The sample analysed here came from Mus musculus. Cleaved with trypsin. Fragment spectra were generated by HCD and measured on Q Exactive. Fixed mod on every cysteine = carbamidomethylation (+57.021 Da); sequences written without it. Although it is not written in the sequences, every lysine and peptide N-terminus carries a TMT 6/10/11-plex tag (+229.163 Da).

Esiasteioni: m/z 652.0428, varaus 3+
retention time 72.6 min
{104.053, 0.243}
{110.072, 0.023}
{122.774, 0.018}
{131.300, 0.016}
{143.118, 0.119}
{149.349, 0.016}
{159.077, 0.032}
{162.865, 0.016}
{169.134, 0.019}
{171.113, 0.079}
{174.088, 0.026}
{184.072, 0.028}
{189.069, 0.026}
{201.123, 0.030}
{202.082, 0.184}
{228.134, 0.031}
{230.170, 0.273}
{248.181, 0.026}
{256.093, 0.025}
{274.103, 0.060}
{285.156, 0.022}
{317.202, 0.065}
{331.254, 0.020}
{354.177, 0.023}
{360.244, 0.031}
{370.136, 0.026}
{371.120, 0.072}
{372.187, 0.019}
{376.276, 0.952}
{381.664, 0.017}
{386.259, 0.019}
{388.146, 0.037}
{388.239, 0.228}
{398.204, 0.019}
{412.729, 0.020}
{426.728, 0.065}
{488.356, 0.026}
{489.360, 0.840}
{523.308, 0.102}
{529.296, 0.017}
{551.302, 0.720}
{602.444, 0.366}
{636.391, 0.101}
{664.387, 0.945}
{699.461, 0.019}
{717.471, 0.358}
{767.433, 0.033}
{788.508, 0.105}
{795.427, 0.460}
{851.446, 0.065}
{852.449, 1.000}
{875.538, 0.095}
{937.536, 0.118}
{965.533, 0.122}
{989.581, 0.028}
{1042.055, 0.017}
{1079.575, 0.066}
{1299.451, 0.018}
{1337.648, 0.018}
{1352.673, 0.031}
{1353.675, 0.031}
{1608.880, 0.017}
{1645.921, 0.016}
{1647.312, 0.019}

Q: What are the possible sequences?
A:
1) SAYLMGLNSADLLK - confident, 99%

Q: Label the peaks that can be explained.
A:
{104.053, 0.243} [immonium M]
{110.072, 0.023} [?]
{122.774, 0.018} [?]
{131.300, 0.016} [?]
{143.118, 0.119} [internal GL-CO]
{149.349, 0.016} [?]
{159.077, 0.032} [internal SA]
{162.865, 0.016} [?]
{169.134, 0.019} [?]
{171.113, 0.079} [internal GL]
{174.088, 0.026} [internal NS-CO]
{184.072, 0.028} [internal NS-H2O]
{189.069, 0.026} [internal MG]
{201.123, 0.030} [?]
{202.082, 0.184} [internal NS]
{228.134, 0.031} [internal LN]
{230.170, 0.273} [whole tag]
{248.181, 0.026} [?]
{256.093, 0.025} [internal SAD-H2O]
{274.103, 0.060} [internal SAD]
{285.156, 0.022} [internal GLN]
{317.202, 0.065} [b1]
{331.254, 0.020} [?]
{354.177, 0.023} [?]
{360.244, 0.031} [a2]
{370.136, 0.026} [?]
{371.120, 0.072} [?]
{372.187, 0.019} [internal GLNS]
{376.276, 0.952} [y1]
{381.664, 0.017} [?]
{386.259, 0.019} [?]
{388.146, 0.037} [internal NSAD]
{388.239, 0.228} [b2]
{398.204, 0.019} [?]
{412.729, 0.020} [?]
{426.728, 0.065} [?]
{488.356, 0.026} [?]
{489.360, 0.840} [y2]
{523.308, 0.102} [a3]
{529.296, 0.017} [?]
{551.302, 0.720} [b3]
{602.444, 0.366} [y3]
{636.391, 0.101} [a4]
{664.387, 0.945} [b4]
{699.461, 0.019} [y4-H2O]
{717.471, 0.358} [y4]
{767.433, 0.033} [a5]
{788.508, 0.105} [y5]
{795.427, 0.460} [b5]
{851.446, 0.065} [?]
{852.449, 1.000} [b6]
{875.538, 0.095} [y6]
{937.536, 0.118} [a7]
{965.533, 0.122} [b7]
{989.581, 0.028} [y7]
{1042.055, 0.017} [?]
{1079.575, 0.066} [b8]
{1299.451, 0.018} [?]
{1337.648, 0.018} [?]
{1352.673, 0.031} [b11]
{1353.675, 0.031} [b11 13C]
{1608.880, 0.017} [?]
{1645.921, 0.016} [?]
{1647.312, 0.019} [?]

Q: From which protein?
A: Myosin-6 (Myh6, Q02566), residues 385 to 398; it is shared, with other genes numbering 1.

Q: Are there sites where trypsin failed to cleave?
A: There are none.

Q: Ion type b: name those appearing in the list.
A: b1, b2, b3, b4, b5, b6, b7, b8 and b11.